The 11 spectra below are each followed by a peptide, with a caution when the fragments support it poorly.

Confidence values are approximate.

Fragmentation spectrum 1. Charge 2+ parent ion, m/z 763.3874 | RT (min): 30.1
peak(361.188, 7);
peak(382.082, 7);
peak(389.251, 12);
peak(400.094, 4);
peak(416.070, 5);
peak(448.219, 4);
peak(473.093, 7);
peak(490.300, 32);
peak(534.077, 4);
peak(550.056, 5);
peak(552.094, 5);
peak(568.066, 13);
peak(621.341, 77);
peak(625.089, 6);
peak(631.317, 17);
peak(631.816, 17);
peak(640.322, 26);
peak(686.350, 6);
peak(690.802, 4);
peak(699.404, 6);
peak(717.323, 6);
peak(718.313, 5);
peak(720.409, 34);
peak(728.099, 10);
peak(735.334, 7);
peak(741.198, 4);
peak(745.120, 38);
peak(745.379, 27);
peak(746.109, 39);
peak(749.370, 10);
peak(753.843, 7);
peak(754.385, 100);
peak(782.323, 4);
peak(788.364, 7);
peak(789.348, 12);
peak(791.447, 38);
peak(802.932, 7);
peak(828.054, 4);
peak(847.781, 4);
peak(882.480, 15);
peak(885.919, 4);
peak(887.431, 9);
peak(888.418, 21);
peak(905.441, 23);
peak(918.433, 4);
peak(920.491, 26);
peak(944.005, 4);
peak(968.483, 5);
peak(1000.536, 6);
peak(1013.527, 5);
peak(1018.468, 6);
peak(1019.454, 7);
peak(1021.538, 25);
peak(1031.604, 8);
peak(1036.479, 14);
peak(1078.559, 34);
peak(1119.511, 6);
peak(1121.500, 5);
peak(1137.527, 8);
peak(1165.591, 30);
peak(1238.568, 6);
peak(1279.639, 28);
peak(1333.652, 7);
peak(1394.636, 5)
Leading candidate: FVNSGTEAVMTTIR
Assignment confidence: 99%
Competing matches: -
Precursor error: -0.2 ppm | Matched intensity: 69% | Species: Staphylococcus aureus
Ion assignments: 754.385 is p-H2O 2+; 621.341 is y_5; 791.447 is y_7; 1078.559 is y_10; 720.409 is y_6; 490.300 is y_4; 1165.591 is y_11; 1279.639 is y_12; 920.491 is y_8; 640.322 is y_12 2+; 1021.538 is y_9; 905.441 is b_9; 888.418 is b_9-NH3; 631.816 is y_12-H2O 2+ iso1; 631.317 is y_12-H2O 2+; 1036.479 is b_10; 789.348 is b_8-NH3; 389.251 is y_3; 887.431 is b_9-H2O; 1137.527 is b_11; 788.364 is b_8-H2O; 1019.454 is b_10-NH3; 361.188 is b_3; 735.334 is b_7; 1333.652 is b_13-H2O; 1018.468 is b_10-H2O; 717.323 is b_7-H2O; 1238.568 is b_12; 1119.511 is b_11-H2O; 718.313 is b_7-NH3; 448.219 is b_4

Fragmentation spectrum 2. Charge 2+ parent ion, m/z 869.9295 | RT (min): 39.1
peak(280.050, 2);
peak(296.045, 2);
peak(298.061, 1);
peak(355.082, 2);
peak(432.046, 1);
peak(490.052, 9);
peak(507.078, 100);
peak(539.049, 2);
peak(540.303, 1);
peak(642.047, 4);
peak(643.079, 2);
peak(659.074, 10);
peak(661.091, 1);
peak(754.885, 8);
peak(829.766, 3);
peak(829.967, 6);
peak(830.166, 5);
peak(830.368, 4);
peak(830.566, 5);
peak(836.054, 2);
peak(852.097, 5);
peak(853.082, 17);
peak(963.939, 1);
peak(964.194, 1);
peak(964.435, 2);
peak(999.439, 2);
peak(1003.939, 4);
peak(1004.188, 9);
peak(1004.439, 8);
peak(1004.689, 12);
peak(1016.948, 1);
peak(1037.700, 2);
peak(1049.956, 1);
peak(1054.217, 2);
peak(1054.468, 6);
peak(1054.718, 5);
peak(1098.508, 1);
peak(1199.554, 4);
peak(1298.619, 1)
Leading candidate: TEPLVTVDNEEAFFK
Assignment confidence: 90%
Competing matches: -
Precursor error: -1.0 ppm | Matched intensity: 7% | Species: Staphylococcus aureus
Ion assignments: 754.885 is y_13 2+; 1199.554 is y_10; 999.439 is y_8; 1298.619 is b_12; 1098.508 is y_9; 540.303 is b_5

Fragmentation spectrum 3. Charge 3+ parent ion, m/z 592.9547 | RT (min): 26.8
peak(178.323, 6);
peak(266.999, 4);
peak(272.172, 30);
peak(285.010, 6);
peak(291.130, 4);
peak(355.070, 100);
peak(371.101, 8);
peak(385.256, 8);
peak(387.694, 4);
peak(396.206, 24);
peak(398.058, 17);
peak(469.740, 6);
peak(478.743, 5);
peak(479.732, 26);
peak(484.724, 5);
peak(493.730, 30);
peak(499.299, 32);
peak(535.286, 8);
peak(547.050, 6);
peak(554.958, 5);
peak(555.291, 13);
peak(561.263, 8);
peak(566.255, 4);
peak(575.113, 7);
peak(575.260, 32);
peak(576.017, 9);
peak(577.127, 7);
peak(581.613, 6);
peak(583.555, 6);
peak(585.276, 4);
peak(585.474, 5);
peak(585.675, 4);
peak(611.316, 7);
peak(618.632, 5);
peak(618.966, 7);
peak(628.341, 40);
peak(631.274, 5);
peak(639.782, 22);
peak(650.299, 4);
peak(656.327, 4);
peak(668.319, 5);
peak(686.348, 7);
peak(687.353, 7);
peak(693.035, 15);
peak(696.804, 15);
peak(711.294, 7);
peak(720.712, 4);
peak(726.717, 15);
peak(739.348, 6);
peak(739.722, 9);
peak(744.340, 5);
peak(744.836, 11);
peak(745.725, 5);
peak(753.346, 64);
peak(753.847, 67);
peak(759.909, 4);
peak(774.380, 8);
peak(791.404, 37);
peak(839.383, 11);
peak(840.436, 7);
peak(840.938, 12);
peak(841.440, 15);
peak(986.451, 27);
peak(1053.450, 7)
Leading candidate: AMNHITGGGFYENIPR
Assignment confidence: 90%
Competing matches: -
Precursor error: +0.5 ppm | Matched intensity: 55% | Species: Staphylococcus aureus
Ion assignments: 753.847 is b_14 2+ iso1; 753.346 is b_14 2+; 628.341 is y_5; 791.404 is y_6; 575.260 is b_11 2+; 499.299 is y_4; 493.730 is b_10 2+; 272.172 is y_2; 986.451 is b_10; 396.206 is y_6 2+; 639.782 is b_12 2+; 696.804 is b_13 2+; 744.836 is b_14-NH3 2+; 839.383 is b_9; 774.380 is y_6-NH3; 385.256 is y_3; 611.316 is y_5-NH3; 469.740 is y_7 2+; 631.274 is b_12-NH3 2+; 744.340 is b_14-H2O 2+; 668.319 is b_6; 484.724 is b_10-H2O 2+; 387.694 is y_6-NH3 2+; 566.255 is b_11-H2O 2+

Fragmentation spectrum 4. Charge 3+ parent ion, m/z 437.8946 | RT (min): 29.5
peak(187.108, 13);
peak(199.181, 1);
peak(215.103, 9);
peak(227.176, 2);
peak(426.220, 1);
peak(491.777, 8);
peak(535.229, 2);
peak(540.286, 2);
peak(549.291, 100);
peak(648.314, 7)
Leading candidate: DVDGFHPINIGK
Assignment confidence: 60%
Competing matches: -
Ion assignments: 549.291 is y_10 2+; 187.108 is a_2; 215.103 is b_2; 491.777 is y_9 2+; 540.286 is y_10-H2O 2+

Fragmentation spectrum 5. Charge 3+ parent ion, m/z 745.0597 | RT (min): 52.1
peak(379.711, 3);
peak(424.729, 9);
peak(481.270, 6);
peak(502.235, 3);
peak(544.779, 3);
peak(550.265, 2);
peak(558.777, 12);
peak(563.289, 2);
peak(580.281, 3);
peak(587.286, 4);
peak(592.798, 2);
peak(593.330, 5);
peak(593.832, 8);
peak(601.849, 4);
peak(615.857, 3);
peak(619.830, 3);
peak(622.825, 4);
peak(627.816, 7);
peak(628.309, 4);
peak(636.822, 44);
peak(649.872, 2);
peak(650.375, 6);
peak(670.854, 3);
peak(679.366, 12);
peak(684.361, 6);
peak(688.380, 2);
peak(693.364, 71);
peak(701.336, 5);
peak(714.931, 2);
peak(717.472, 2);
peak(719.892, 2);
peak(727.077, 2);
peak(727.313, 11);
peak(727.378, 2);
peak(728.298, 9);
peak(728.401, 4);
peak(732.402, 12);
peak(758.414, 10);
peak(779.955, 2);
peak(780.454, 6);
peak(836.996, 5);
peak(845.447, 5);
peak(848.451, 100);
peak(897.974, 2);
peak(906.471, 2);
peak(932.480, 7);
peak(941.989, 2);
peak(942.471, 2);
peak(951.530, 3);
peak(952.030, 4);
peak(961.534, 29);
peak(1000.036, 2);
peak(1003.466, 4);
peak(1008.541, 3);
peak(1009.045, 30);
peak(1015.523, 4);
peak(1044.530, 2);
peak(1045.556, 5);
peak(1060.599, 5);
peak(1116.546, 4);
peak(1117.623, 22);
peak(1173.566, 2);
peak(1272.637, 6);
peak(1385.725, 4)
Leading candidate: FHYGAAQDLLGVIPDLTAFGK
Assignment confidence: 90%
Competing matches: -
Precursor error: -0.3 ppm | Matched intensity: 64% | Species: Staphylococcus aureus
Ion assignments: 848.451 is y_8; 693.364 is b_13 2+; 636.822 is b_12 2+; 961.534 is y_9; 1117.623 is y_11; 558.777 is b_10 2+; 424.729 is y_8 2+; 627.816 is b_12-H2O 2+; 684.361 is b_13-H2O 2+; 481.270 is y_9 2+; 1272.637 is b_12; 1060.599 is y_10; 1003.466 is b_9; 628.309 is b_12-NH3 2+; 1385.725 is b_13; 587.286 is b_11 2+; 1015.523 is b_19 2+; 1116.546 is b_10; 502.235 is b_9 2+; 615.857 is y_12 2+; 906.471 is b_17 2+; 1173.566 is b_11; 550.265 is b_10-NH3 2+; 941.989 is b_18 2+

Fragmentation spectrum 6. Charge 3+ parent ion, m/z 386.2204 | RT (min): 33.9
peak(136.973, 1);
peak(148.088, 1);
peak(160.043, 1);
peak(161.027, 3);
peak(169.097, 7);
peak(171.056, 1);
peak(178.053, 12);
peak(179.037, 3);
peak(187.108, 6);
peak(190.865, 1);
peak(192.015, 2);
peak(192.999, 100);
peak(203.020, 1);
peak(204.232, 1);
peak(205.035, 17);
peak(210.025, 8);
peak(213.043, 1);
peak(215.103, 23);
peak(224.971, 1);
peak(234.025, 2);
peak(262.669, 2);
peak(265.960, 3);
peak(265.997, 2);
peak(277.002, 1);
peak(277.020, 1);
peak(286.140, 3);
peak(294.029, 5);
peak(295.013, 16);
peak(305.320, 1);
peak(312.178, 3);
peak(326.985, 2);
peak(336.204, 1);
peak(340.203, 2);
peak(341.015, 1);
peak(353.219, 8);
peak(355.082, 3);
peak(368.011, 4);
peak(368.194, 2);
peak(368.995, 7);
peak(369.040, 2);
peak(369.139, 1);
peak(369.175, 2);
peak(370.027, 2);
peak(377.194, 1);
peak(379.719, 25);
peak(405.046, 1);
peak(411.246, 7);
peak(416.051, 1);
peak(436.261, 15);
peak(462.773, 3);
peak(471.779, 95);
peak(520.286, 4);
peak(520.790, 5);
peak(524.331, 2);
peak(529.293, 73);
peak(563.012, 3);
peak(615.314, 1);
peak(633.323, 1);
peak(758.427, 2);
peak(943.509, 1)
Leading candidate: VDALSFIVHR
Assignment confidence: 99%
Competing matches: -
Precursor error: -0.6 ppm | Matched intensity: 54% | Species: Staphylococcus aureus
Ion assignments: 471.779 is y_8 2+; 529.293 is y_9 2+; 379.719 is y_6 2+; 215.103 is b_2; 436.261 is y_7 2+; 411.246 is y_3; 187.108 is a_2; 520.790 is y_9-H2O 2+ iso1; 520.286 is y_9-H2O 2+; 462.773 is y_8-H2O 2+; 286.140 is b_3; 312.178 is y_2; 524.331 is y_4; 262.669 is y_4 2+; 758.427 is y_6; 336.204 is y_5 2+; 633.323 is b_6; 615.314 is b_6-H2O

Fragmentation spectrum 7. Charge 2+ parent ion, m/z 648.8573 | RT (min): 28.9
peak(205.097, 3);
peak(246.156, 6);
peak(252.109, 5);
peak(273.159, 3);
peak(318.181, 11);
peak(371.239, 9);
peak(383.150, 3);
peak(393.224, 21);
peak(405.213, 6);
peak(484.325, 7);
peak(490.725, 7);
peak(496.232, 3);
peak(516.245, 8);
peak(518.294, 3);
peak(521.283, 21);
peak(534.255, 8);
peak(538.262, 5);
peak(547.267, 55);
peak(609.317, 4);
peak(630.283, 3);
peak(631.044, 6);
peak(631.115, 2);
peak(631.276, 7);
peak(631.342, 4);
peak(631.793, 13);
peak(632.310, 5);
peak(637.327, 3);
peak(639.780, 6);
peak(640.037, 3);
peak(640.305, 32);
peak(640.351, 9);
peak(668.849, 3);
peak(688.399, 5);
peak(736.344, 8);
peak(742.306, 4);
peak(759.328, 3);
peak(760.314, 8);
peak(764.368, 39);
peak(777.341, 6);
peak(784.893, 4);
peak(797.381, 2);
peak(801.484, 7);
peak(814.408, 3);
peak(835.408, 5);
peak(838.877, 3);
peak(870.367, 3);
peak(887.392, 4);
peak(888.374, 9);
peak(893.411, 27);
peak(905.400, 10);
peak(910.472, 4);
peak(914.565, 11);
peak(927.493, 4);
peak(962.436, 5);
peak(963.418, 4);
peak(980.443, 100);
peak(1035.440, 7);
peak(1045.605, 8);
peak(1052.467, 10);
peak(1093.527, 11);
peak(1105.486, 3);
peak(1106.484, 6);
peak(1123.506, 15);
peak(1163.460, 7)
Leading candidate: NHMLIAVTELR
Assignment confidence: 90%
Competing matches: -
Precursor error: -1.5 ppm | Matched intensity: 8% | Species: Staphylococcus aureus
Ion assignments: 914.565 is y_8; 1045.605 is y_9; 801.484 is y_7; 688.399 is y_6; 252.109 is b_2; 609.317 is b_5; 496.232 is b_4; 518.294 is y_4; 383.150 is b_3

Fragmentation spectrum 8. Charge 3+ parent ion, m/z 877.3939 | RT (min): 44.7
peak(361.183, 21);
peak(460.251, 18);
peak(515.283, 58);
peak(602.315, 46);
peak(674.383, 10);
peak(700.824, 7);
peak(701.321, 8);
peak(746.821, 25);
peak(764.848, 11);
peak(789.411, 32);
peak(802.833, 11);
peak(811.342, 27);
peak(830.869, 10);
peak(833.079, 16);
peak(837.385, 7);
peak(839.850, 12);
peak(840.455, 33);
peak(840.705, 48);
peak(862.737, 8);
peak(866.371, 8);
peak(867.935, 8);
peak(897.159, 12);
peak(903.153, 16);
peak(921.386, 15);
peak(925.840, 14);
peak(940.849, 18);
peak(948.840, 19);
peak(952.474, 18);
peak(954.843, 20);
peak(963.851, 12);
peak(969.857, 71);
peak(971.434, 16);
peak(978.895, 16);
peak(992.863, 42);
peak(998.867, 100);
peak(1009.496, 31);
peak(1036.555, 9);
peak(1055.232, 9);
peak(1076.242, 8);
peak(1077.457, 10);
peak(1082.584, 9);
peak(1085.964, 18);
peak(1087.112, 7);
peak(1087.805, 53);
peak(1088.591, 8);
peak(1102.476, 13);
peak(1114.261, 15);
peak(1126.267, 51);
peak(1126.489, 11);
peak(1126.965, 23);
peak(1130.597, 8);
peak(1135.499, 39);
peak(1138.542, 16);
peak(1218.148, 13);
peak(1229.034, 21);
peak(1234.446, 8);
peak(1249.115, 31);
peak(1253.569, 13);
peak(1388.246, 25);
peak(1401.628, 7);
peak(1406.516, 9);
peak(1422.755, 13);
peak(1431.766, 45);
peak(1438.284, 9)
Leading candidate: LANC(+57.02)HDFIMQFDEGYDTLVGER
Assignment confidence: 99%
Competing matches: -
Precursor error: +0.8 ppm | Matched intensity: 30%
Ion assignments: 1135.499 is b_19 2+; 789.411 is y_7; 1009.496 is y_9; 811.342 is b_13 2+; 746.821 is b_12 2+; 361.183 is y_3; 460.251 is y_4; 952.474 is y_8; 1085.964 is b_18 2+; 971.434 is b_8; 1138.542 is y_10; 978.895 is b_16 2+; 921.386 is b_15 2+; 1102.476 is b_9; 1253.569 is y_11; 839.850 is b_14 2+; 1126.489 is b_19-H2O 2+; 802.833 is b_13-NH3 2+; 764.848 is y_13 2+; 674.383 is y_6; 1077.457 is b_18-NH3 2+; 701.321 is y_12 2+ iso1; 700.824 is y_12 2+

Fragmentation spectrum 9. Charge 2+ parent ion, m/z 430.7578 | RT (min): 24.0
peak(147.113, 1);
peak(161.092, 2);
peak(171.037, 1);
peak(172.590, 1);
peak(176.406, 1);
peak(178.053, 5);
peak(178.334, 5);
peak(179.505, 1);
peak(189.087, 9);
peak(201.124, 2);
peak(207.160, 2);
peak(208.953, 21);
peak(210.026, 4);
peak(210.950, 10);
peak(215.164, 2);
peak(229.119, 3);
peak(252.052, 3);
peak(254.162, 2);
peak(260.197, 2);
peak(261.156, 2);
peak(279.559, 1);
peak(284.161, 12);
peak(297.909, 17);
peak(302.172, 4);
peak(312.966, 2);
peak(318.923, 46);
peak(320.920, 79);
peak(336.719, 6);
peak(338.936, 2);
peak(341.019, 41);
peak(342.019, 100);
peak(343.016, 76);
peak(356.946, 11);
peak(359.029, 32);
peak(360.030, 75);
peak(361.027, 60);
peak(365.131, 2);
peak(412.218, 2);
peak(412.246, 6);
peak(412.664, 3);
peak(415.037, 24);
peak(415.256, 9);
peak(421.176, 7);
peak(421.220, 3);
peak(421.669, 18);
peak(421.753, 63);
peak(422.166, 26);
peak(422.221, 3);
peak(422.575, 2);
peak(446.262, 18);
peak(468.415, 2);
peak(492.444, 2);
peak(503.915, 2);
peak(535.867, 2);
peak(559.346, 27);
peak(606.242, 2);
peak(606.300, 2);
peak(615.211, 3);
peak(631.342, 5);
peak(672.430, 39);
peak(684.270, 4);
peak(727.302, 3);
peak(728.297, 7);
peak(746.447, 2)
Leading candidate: STIIGEIK
Assignment confidence: 95%
Competing matches: -
Precursor error: -0.5 ppm | Matched intensity: 21%
Ion assignments: 421.753 is p-H2O 2+; 672.430 is y_6; 559.346 is y_5; 446.262 is y_4; 284.161 is b_3-H2O; 189.087 is b_2; 415.256 is b_4; 336.719 is y_6 2+; 302.172 is b_3; 260.197 is y_2; 161.092 is a_2; 147.113 is y_1

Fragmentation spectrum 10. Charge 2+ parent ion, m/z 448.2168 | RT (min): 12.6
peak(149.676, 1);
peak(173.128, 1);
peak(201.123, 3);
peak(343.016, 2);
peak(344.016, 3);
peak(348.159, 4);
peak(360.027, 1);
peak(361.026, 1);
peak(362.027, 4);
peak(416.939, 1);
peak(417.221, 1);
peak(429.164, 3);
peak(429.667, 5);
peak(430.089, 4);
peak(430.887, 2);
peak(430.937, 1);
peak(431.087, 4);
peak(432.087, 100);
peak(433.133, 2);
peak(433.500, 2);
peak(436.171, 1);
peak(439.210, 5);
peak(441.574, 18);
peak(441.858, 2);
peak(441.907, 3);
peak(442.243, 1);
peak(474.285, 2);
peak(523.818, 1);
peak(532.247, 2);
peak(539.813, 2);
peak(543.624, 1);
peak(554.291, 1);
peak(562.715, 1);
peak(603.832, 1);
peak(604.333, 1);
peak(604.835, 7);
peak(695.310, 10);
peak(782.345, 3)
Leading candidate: LSYDNQR
Assignment confidence: 90%
Competing matches: -
Precursor error: -0.6 ppm | Matched intensity: 14%
Ion assignments: 695.310 is y_5; 439.210 is p-H2O 2+; 348.159 is y_5 2+; 201.123 is b_2; 782.345 is y_6; 532.247 is y_4; 417.221 is y_3; 173.128 is a_2

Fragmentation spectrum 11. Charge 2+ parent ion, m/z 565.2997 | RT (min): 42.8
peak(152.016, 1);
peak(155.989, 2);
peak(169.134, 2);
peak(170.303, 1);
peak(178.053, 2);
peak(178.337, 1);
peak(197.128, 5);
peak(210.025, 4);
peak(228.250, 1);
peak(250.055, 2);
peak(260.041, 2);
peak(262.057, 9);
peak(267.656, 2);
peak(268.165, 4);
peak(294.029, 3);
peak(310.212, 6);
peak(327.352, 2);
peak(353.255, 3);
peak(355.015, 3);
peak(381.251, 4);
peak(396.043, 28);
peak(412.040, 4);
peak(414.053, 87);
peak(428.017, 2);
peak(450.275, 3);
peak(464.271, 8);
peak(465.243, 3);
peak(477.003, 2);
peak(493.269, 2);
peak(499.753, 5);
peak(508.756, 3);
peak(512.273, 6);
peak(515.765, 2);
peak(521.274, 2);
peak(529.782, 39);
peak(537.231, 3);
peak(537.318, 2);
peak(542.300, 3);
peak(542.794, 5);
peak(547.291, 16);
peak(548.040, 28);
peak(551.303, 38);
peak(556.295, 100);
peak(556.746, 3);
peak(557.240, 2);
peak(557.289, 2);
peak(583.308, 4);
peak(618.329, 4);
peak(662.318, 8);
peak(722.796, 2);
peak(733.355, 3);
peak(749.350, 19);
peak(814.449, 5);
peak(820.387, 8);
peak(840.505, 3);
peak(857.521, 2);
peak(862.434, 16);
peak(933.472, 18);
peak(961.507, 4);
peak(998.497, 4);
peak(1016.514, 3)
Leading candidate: VPALDMNLEK
Assignment confidence: 90%
Competing matches: -
Precursor error: -0.0 ppm | Matched intensity: 31%
Ion assignments: 556.295 is p-H2O 2+; 749.350 is y_6; 933.472 is y_8; 862.434 is y_7; 197.128 is b_2; 381.251 is b_4; 268.165 is b_3; 353.255 is a_4; 515.765 is y_9 2+; 169.134 is a_2

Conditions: Sample source (organism): Staphylococcus aureus. Experimental condition: strain: USA300 JE2; material: cells; medium: tryptic soy agar with 100 mM MgCl2; time: 24 h growth; extract: streptavidin enrichment of probe-labelled proteins. The protease used was trypsin. Acquisition: CID on LTQ Orbitrap.